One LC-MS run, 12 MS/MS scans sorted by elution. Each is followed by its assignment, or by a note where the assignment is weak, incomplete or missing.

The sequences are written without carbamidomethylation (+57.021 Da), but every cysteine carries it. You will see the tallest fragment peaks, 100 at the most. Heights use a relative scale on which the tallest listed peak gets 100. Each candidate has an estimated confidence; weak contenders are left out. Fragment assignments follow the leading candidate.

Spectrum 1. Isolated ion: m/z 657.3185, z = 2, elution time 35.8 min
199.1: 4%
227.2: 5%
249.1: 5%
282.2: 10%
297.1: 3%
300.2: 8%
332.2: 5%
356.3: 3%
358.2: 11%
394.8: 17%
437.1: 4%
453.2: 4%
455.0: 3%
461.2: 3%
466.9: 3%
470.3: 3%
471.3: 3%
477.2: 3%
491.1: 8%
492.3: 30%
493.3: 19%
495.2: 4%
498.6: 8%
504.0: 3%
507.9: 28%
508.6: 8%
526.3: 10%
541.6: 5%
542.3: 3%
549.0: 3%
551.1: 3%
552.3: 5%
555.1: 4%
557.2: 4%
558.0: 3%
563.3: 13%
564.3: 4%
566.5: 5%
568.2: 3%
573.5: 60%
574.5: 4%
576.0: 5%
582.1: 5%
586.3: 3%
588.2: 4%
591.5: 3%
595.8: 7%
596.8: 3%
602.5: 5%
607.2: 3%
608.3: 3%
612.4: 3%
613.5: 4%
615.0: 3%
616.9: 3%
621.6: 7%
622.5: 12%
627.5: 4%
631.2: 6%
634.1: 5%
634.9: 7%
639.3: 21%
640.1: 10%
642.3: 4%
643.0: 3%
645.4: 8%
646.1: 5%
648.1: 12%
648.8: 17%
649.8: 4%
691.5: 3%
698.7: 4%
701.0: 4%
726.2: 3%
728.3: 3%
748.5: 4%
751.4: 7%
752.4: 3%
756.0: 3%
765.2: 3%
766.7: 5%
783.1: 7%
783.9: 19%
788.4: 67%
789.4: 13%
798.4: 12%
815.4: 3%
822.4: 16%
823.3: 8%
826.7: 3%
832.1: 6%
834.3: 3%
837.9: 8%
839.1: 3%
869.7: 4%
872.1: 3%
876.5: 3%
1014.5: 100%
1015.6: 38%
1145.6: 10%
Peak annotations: 492.3: y4 | 563.3: y5 +A | 691.5: y6 +Q | 788.4: y7 +P | 394.8: y7++ | 1014.5: y9 +PE | 507.9: y9++ | 1145.6: y10 +M | 573.5: y10++ | 300.2: b3 +APM | 526.3: b5 +PE | 751.4: b7 +PQ | 822.4: b8 +A | 282.2: b3-H2O | 648.1: parent-H2O++ | 564.3: y5 13C | 752.4: b7 13C | 789.4: y7 13C | 823.3: b8 13C | 1015.6: y9 13C
Candidates, best first: {"APMPEPQAPGRY": "99%"}
Precursor mass error: -0.7 ppm; Cleavages seen: 6 of 11

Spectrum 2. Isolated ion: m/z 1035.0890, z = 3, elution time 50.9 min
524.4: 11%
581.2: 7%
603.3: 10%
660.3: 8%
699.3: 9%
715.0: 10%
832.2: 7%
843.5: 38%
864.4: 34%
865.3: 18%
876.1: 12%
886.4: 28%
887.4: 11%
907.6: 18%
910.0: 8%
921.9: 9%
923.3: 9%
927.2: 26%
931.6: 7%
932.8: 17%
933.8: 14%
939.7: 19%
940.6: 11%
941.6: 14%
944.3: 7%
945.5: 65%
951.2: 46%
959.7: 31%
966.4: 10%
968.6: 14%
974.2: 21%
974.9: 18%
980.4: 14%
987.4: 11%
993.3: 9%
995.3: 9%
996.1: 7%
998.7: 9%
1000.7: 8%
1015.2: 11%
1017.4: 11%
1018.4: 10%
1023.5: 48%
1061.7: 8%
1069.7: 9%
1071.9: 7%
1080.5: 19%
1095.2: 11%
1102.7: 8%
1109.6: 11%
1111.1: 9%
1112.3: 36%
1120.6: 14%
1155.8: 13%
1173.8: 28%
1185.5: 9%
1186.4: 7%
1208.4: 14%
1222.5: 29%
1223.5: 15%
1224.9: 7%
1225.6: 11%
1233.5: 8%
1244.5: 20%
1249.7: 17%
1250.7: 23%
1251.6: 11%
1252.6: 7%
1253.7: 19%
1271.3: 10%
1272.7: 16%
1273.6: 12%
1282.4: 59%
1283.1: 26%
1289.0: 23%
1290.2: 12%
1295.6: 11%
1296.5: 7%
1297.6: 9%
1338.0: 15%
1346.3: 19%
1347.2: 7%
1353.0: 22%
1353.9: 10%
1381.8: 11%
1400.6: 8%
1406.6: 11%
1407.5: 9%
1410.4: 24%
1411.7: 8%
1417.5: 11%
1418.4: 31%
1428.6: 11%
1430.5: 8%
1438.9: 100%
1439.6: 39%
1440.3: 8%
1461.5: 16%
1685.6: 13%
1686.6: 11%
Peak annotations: none
Candidates, best first: no peptide assigned

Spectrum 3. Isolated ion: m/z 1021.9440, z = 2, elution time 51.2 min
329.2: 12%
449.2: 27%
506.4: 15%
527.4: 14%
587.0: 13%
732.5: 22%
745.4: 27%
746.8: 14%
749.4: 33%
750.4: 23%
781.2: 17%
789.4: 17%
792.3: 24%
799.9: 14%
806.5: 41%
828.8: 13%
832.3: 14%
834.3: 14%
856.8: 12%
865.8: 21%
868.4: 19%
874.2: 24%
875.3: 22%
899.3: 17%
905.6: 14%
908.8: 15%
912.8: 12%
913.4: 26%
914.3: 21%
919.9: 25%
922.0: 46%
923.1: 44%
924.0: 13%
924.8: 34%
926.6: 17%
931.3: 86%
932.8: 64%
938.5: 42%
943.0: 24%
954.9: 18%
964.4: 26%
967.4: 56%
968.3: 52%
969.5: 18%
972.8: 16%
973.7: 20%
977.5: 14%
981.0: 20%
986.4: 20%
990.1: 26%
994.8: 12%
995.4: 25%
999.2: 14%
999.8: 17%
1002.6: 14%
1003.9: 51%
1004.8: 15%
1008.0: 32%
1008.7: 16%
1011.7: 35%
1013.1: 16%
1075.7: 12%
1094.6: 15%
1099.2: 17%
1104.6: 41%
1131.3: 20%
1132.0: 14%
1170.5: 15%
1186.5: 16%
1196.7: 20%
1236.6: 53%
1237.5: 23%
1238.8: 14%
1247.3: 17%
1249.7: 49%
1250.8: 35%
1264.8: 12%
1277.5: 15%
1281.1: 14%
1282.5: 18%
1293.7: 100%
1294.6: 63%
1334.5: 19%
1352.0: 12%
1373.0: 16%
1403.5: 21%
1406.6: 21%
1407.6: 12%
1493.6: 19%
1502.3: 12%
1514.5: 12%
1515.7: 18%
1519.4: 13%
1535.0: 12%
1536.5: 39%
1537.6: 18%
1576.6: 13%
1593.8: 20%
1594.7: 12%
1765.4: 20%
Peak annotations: 449.2: y4 | 506.4: y5 +G | 938.5: y9 | 1236.6: y12 +PNS | 1293.7: y13 +G | 1406.6: y14 +L | 1493.6: y15 +S | 749.4: b6 | 806.5: b7 +G | 1104.6: b10 +PNS | 1536.5: b14 | 1593.8: b15 +G | 931.3: b18++ +PGL | 732.5: b6-NH3 | 789.4: b7-NH3 | 1237.5: y12 13C | 1294.6: y13 13C | 1407.6: y14 13C | 1537.6: b14 13C | 1594.7: b15 13C
Candidates, best first: {"CMEKSLGPNSCSANGPGLY via the M+1 peak": "95%"}
Cleavages seen: 8 of 18

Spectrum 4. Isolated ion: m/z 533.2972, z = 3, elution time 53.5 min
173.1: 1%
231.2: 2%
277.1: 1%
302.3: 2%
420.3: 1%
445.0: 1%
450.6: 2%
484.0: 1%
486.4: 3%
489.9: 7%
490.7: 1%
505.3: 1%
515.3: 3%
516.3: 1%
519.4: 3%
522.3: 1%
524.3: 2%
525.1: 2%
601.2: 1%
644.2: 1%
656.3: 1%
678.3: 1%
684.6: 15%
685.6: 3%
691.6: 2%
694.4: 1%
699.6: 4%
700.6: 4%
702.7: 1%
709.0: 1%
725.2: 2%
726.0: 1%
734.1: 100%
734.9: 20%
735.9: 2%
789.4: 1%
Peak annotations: 699.6: b7 | 684.6: y13++ or b13++ | 734.1: y14++ or b14++
Candidates, best first: {"MVVAGKLQDRGPDVL": "90%"}
Precursor mass error: +2.5 ppm; Cleavages seen: 1 of 14

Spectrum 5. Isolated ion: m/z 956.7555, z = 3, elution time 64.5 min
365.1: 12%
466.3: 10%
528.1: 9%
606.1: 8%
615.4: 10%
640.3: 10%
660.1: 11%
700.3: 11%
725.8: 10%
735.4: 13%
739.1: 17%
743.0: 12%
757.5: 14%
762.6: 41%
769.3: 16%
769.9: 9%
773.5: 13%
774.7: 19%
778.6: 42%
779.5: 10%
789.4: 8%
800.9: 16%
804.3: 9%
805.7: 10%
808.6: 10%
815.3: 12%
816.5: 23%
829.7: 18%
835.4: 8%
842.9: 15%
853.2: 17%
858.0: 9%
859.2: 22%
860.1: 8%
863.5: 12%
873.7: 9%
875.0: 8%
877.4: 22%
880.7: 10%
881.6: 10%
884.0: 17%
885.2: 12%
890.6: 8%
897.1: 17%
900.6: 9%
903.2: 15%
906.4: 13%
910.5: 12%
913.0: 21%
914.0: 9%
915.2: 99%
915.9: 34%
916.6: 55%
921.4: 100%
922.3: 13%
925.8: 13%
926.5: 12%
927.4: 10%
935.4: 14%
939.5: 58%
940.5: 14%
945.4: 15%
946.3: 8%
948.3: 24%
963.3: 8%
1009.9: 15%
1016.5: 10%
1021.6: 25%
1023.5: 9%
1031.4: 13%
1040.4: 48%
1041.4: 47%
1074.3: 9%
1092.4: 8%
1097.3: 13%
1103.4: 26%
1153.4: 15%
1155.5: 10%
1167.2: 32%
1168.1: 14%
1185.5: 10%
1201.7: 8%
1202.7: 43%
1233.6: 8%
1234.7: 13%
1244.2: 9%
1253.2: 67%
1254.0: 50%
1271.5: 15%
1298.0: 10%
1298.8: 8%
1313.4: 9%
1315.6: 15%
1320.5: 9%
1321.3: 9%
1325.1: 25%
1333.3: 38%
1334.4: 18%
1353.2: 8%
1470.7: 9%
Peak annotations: 365.1: y2 +CW | 466.3: y3 +T | 1040.4: y8 | 1153.4: y9 +L | 1313.4: y10 +C | 900.6: b7 | 1271.5: b11 | 700.3: b12++ +Q | 778.6: b14++ +GV | 915.2: b16++ +CL | 963.3: b17++ +P | 835.4: b22+++
Candidates, best first: {"RPQETCKEQGGQGVCLPNYEATCW": "90%"}
Precursor mass error: +0.7 ppm; Cleavages seen: 9 of 23

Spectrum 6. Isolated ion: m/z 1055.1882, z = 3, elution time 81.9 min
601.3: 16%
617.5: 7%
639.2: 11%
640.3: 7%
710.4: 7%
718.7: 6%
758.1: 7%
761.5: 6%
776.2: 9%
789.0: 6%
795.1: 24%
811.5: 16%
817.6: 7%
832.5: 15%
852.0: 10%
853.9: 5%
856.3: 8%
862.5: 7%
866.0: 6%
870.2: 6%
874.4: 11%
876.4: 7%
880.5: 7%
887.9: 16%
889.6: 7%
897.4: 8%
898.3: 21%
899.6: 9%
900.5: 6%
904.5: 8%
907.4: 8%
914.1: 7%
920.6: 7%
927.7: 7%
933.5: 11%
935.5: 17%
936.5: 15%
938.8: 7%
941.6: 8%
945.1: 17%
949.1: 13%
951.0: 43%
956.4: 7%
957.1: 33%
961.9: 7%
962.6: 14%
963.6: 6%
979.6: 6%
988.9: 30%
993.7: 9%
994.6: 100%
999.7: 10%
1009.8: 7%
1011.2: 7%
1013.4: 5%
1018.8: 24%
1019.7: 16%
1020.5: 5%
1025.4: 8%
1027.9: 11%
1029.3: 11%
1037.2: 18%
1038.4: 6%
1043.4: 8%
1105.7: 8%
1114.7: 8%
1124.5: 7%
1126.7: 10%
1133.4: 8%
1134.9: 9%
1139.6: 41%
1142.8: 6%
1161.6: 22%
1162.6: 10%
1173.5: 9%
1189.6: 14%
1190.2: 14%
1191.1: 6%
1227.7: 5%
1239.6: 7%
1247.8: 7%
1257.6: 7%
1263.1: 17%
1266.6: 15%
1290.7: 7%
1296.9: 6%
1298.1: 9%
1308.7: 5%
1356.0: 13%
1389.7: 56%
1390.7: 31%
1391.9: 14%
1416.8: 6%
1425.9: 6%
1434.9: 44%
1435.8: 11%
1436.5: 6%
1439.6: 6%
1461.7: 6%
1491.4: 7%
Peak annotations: 639.2: y5 | 710.4: y6 +A | 935.5: y8 +PQ | 1161.6: y10 +PE | 1389.7: y12 +PM | 874.4: y16++ | 1133.4: y20++ | 601.3: b5 | 811.5: b7 +PL | 898.3: b8 +S | 852.0: b15++ | 1114.7: b20++ | 880.5: b8-H2O | 1105.7: b20-H2O++ | 1162.6: y10 13C | 1390.7: y12 13C
Candidates, best first: {"MQRGQPLSPEKYVTSAPMPEPQAPGRYF via the M+1 peak": "70%", "MQRGQPLSPEKYVTSAPMPEPQ(+0.98)APGRYF": "30%"}

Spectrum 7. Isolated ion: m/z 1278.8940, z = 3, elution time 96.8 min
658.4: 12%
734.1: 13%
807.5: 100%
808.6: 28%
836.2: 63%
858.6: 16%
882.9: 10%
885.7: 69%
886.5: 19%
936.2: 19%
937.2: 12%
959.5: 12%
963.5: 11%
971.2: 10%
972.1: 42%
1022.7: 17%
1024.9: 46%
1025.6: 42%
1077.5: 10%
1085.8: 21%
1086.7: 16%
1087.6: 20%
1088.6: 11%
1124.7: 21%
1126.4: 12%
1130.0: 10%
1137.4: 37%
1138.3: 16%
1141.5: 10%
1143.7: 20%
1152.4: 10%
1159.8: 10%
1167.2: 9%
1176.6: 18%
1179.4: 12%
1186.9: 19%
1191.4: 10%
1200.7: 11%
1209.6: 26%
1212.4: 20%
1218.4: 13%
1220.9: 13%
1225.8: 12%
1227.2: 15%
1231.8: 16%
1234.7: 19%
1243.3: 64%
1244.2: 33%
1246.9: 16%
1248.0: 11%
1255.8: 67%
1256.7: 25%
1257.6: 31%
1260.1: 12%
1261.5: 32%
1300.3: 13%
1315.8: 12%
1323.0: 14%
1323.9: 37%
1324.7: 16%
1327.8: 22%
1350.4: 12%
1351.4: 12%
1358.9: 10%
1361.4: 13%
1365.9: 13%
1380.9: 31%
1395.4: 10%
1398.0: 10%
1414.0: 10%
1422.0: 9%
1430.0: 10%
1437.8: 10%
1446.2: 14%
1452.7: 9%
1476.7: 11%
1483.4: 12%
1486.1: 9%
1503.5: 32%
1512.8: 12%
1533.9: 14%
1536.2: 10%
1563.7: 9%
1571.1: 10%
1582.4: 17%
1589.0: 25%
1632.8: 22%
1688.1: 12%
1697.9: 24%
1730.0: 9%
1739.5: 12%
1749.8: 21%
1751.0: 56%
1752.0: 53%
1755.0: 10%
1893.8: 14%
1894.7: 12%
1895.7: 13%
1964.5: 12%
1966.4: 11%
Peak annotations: 1350.4: y11 | 1893.8: y16 | 1087.6: b9 | 1200.7: b10 +L | 1315.8: b11 +D | 658.4: b11++ | 836.2: b14++ +NQI | 885.7: b15++ +V | 936.2: b16++ +T | 1186.9: b21++ | 1243.3: b22++ +I | 1323.0: b23++ +C | 1380.9: b24++ +D | 1088.6: b9 13C | 1351.4: y11 13C | 1894.7: y16 13C
Candidates, best first: {"KKCDPTEVELDNQIVTATQSNICDEDSATETCY": "90%"}
Precursor mass error: +1.2 ppm; Cleavages seen: 11 of 32

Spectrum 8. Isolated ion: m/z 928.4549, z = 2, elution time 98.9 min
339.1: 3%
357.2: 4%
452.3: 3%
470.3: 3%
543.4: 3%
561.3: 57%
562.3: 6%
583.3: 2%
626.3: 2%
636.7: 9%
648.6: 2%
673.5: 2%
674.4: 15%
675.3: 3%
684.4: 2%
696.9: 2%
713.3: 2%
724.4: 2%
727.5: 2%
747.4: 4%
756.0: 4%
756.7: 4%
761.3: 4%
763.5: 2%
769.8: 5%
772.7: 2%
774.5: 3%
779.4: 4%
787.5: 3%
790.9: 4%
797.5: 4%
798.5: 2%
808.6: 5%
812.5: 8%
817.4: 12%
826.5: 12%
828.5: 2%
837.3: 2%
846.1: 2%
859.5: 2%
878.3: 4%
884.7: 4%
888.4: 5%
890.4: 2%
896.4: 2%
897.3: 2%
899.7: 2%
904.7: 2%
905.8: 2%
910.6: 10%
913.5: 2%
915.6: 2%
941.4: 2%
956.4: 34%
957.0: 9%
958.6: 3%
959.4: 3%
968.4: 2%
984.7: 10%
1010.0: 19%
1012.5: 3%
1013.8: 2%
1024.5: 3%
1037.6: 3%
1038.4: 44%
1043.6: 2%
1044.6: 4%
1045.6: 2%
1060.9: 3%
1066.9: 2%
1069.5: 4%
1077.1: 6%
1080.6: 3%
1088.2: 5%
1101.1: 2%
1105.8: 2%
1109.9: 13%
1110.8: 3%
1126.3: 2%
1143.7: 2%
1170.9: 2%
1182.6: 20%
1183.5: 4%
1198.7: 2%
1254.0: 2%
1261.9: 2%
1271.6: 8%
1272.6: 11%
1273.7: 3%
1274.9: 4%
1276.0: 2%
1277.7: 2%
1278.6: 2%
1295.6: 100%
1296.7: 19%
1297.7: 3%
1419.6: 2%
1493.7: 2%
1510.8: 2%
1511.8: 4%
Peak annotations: 561.3: y5 | 674.4: y6 +L | 787.5: y7 +L | 1044.6: y9 +EQ | 713.3: b6 | 812.5: b7 +V | 941.4: b8 +E | 1069.5: b9 +Q | 1182.6: b10 +L | 1295.6: b11 +L | 826.5: b15++ | 543.4: y5-H2O | 1277.7: b11-H2O | 817.4: b15-H2O++ | 562.3: y5 13C | 675.3: y6 13C | 1045.6: y9 13C | 1183.5: b10 13C | 1296.7: b11 13C
Candidates, best first: {"TTCNHVVEQLLPTSAW": "99%"}
Precursor mass error: +1.0 ppm; Cleavages seen: 7 of 15

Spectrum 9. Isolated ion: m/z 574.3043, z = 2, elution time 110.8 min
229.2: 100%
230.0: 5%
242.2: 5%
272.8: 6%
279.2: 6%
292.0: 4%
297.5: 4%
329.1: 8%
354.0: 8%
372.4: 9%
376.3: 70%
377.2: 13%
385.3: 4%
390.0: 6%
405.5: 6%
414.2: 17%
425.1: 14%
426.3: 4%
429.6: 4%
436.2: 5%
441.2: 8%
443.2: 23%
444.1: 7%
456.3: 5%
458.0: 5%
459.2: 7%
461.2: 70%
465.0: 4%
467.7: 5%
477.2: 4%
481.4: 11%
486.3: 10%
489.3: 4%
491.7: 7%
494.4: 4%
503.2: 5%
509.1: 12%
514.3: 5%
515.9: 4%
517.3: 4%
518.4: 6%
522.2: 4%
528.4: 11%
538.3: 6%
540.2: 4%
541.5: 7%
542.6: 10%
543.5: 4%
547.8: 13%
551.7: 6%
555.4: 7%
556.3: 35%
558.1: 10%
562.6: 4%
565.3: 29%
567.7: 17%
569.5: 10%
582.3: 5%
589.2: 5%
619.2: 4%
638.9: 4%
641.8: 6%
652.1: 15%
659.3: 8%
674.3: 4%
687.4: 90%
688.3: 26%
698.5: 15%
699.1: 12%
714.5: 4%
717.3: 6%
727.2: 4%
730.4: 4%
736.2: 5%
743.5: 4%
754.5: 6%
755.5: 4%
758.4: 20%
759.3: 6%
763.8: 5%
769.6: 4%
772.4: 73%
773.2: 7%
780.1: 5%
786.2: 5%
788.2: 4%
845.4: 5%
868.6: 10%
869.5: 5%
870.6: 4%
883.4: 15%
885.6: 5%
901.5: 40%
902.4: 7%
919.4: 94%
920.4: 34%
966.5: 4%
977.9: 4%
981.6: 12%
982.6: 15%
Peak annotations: 229.2: y2 +PL | 376.3: y3 +F | 489.3: y4 +L | 687.4: y6 +PT | 758.4: y7 +A | 845.4: y8 +S | 461.2: b6 | 659.3: b8 +PT | 772.4: b9 +L | 919.4: b10 +F | 443.2: b6-H2O | 901.5: b10-H2O | 565.3: parent-H2O++ | 377.2: y3 13C | 444.1: b6-H2O 13C | 688.3: y6 13C | 759.3: y7 13C | 773.2: b9 13C | 902.4: b10-H2O 13C | 920.4: b10 13C
Candidates, best first: {"SGSASAPTLFPL": "99%"}
Precursor mass error: +1.7 ppm; Cleavages seen: 6 of 11

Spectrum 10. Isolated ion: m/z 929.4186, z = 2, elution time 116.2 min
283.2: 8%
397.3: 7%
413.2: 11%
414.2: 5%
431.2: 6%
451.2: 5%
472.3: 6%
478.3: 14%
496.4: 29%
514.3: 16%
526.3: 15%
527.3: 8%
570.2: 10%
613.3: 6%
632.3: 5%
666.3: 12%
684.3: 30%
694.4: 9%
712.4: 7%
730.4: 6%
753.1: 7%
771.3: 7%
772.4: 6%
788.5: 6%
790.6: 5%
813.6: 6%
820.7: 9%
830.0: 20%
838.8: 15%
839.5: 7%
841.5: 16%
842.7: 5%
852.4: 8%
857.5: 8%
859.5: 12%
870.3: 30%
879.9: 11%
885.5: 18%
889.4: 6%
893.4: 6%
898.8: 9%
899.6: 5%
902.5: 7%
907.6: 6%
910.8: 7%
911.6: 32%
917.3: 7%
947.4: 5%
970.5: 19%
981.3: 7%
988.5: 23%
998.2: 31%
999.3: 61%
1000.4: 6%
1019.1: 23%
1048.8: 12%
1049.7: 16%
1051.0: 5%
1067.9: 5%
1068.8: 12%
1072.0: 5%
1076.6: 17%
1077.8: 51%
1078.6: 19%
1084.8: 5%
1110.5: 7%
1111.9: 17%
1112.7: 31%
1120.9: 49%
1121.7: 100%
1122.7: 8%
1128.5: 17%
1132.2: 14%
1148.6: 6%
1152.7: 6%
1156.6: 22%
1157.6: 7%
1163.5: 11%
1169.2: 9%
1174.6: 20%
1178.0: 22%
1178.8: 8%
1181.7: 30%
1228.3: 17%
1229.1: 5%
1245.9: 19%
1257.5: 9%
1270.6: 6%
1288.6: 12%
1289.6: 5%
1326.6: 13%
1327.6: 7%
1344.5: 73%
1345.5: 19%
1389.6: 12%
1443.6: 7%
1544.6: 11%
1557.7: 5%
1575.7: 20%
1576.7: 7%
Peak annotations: 283.2: y2 +TY | 570.2: y5 +TGE | 684.3: y6 +N | 870.3: y7 +W | 999.3: y8 +E | 1128.5: y9 +E | 1257.5: y10 +E | 1344.5: y11 +S | 1443.6: y12 +V | 1544.6: y13 +T | 514.3: b5 | 730.4: b7 +SE | 859.5: b8 +E | 988.5: b9 +E | 1174.6: b10 +W | 1288.6: b11 +N | 1389.6: b12 +T | 1575.7: b14 +GE | 451.2: y4-H2O | 666.3: y6-H2O | 852.4: y7-H2O | 981.3: y8-H2O | 1110.5: y9-H2O | 1326.6: y11-H2O | 397.3: b4-H2O | 496.4: b5-H2O | 712.4: b7-H2O | 841.5: b8-H2O | 970.5: b9-H2O | 1156.6: b10-H2O | 1270.6: b11-H2O | 1557.7: b14-H2O | 1000.4: y8 13C | 1157.6: b10-H2O 13C | 1289.6: b11 13C | 1345.5: y11 13C | 1576.7: b14 13C
Candidates, best first: {"SILTVSEEEWNTGETY": "90%"}
Precursor mass error: -4.8 ppm; Cleavages seen: 11 of 15

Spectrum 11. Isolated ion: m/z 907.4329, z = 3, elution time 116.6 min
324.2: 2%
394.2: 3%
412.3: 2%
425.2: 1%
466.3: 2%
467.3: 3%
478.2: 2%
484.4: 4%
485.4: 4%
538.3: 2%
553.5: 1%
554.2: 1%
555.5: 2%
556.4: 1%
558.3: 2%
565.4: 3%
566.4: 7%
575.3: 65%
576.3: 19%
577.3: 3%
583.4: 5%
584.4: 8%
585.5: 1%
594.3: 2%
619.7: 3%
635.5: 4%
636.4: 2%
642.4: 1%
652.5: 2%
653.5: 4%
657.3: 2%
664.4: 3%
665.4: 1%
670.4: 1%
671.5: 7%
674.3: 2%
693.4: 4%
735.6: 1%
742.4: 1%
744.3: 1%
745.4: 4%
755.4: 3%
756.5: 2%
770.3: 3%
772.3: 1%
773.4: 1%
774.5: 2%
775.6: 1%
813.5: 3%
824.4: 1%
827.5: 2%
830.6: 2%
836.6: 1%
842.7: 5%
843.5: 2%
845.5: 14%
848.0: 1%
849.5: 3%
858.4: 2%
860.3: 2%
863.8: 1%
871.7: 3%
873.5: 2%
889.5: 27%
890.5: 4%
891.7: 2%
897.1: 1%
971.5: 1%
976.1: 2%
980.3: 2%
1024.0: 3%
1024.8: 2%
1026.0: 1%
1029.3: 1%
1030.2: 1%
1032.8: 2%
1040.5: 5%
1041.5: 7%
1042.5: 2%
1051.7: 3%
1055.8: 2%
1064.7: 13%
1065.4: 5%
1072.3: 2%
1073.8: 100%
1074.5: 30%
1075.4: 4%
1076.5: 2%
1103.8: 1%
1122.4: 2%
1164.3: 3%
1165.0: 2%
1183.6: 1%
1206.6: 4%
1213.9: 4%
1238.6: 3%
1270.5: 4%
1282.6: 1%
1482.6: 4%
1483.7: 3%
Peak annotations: 478.2: y4 | 575.3: y5 +P | 1238.6: y11 | 976.1: y19++ | 770.3: b8 | 1482.6: b16 | 1073.8: b22++ | 827.5: y8-NH3 | 1064.7: b22-H2O++ | 576.3: y5 13C | 1483.7: b16 13C
Candidates, best first: {"GPDACGVISATDGPLAPCHGLVPPAQY": "90%"}
Precursor mass error: +1.3 ppm; Cleavages seen: 4 of 26

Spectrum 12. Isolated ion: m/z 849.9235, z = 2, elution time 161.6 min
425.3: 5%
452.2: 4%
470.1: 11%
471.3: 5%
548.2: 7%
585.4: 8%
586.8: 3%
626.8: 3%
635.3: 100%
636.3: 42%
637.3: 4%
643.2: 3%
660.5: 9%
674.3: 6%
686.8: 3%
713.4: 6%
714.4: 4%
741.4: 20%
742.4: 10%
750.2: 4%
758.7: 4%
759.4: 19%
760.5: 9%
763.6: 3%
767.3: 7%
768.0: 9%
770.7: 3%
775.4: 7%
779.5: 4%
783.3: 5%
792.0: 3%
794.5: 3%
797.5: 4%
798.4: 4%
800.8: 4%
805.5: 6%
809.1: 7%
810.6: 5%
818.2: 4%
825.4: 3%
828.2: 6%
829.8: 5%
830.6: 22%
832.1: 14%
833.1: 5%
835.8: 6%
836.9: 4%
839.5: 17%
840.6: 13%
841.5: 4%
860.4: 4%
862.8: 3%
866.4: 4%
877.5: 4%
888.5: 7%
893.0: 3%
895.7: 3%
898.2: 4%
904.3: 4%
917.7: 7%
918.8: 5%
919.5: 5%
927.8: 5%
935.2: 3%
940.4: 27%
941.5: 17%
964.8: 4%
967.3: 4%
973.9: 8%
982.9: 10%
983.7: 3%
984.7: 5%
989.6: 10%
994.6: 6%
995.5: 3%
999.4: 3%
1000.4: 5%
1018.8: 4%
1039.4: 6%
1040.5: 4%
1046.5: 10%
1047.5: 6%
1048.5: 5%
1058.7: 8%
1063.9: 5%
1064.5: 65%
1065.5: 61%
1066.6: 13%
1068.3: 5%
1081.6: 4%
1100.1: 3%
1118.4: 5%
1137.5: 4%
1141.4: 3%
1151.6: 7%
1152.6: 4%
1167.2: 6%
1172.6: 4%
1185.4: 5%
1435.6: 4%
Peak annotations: 548.2: y5 | 635.3: y6 +S | 839.5: y8 +GF | 940.4: y9 +T | 1039.4: y10 +V | 660.5: b6 | 759.4: b7 +V | 860.4: b8 +T | 1064.5: b10 +GF | 1151.6: b11 +S | 741.4: b7-H2O | 1046.5: b10-H2O | 636.3: y6 13C | 742.4: b7-H2O 13C | 760.5: b7 13C | 941.5: y9 13C | 1040.5: y10 13C | 1047.5: b10-H2O 13C
Candidates, best first: {"ATITCLVTGFSPADVF": "90%"}
Precursor mass error: -0.6 ppm; Cleavages seen: 5 of 15

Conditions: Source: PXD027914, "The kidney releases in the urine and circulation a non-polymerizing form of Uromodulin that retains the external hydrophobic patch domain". Sample from Homo sapiens. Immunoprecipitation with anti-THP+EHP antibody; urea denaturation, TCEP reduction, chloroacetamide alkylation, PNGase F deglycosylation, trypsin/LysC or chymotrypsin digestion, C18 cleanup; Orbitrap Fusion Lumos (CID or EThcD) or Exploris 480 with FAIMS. Sample conditions: method: Orbitrap Fusion Lumos, chymotrypsin digest, CID. Proteolytic enzyme: chymotrypsin. Ions fragmented via CID. Fragment masses are of low resolution, good to about 0.5 m/z.